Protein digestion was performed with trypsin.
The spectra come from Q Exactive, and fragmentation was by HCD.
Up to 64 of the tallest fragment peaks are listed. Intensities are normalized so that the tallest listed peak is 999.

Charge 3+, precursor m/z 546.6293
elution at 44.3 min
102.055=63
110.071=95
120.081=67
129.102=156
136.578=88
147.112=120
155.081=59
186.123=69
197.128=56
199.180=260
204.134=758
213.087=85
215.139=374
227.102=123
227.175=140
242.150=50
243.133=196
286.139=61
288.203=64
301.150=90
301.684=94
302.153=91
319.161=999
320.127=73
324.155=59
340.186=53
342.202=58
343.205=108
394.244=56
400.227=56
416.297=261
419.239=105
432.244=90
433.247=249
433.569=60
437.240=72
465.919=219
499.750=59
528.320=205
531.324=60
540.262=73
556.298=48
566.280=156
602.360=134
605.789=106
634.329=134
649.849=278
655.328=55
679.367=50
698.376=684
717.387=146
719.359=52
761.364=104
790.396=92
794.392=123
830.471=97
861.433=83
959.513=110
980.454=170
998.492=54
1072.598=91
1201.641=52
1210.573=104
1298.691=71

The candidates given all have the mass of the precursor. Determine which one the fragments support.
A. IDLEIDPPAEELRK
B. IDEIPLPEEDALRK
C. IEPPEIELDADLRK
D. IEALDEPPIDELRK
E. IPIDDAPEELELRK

Choice C, IEPPEIELDADLRK. Count the b and y ions that match: 3 for A, 4 for B, 18 for C, 4 for D and 4 for E.

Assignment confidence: secure, 99%
Fragment matches: 102.055 = E immonium; 129.102 = y1-H2O; 147.112 = y1; 215.139 = a2; 243.133 = b2; 301.684 = y5++; 324.155 = internal-EPP; 340.186 = b3; 416.297 = y3; 433.569 = y11+++; 437.240 = b4; 465.919 = y12+++; 531.324 = y4; 566.280 = b5; 602.360 = y5; 649.849 = y11++; 679.367 = b6; 698.376 = y12++; 717.387 = y6; 790.396 = b7-H2O; 830.471 = y7; 959.513 = y8; 1072.598 = y9; 1201.641 = y10; 1298.691 = y11